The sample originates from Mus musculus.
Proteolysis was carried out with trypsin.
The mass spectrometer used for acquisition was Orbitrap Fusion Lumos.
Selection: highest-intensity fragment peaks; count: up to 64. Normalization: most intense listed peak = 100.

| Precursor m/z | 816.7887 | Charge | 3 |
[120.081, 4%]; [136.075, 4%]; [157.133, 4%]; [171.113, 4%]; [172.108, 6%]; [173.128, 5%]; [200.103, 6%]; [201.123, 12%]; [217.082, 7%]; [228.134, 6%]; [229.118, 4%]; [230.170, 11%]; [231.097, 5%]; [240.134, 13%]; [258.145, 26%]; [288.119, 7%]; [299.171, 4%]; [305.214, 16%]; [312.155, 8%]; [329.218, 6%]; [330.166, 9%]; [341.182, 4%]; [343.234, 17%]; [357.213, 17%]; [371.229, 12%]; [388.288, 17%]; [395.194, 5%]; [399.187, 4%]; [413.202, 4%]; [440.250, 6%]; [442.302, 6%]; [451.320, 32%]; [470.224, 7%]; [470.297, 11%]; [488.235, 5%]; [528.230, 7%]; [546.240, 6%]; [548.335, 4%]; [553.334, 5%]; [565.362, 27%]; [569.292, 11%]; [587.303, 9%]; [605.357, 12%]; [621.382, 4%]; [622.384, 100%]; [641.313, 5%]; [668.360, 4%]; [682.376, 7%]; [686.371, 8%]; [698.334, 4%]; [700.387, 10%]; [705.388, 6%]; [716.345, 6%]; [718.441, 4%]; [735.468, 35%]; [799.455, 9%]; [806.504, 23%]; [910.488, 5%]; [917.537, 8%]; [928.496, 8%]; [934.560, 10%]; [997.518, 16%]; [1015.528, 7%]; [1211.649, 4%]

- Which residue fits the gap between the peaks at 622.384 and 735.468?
  gap=113.084; residue=leucine or isoleucine (L/I); residue mass=113.084

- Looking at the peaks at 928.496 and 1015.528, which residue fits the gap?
  Spacing 87.032 -> serine (S), residue mass 87.032.

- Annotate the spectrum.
    451.320 y1 +K[TMTpro]
  565.362 y2 +N
  622.384 y3 +G
  735.468 y4 +L
  806.504 y5 +A
  934.560 y6 +Q
  201.123 b2 +IS
  258.145 b3 +G
  371.229 b4 +L
  470.297 b5 +V
  700.387 b7 +TE
  799.455 b8 +V
  928.496 b9 +E
  1015.528 b10 +S
  548.335 y2-NH3
  605.357 y3-NH3
  718.441 y4-NH3
  917.537 y6-NH3
  240.134 b3-H2O
  553.334 b6-H2O
  682.376 b7-H2O
  910.488 b9-H2O
  997.518 b10-H2O
  1211.649 b12-H2O
  173.128 a2
  343.234 a4
  442.302 a5
  171.113 internal-GL
  172.108 internal-QA-CO
  200.103 internal-QA
  217.082 internal-ES
  228.134 internal-VQ
  229.118 internal-EV
  231.097 internal-TE
  288.119 internal-TDA
  299.171 internal-AVQ
  312.155 internal-VTE-H2O
  330.166 internal-VTE
  357.213 internal-SGLV
  305.214 whole tag

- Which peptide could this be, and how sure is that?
  ISGLVTEVESLTDAVQALGNK[TMTpro]
How sure: almost certain
Next best: n/a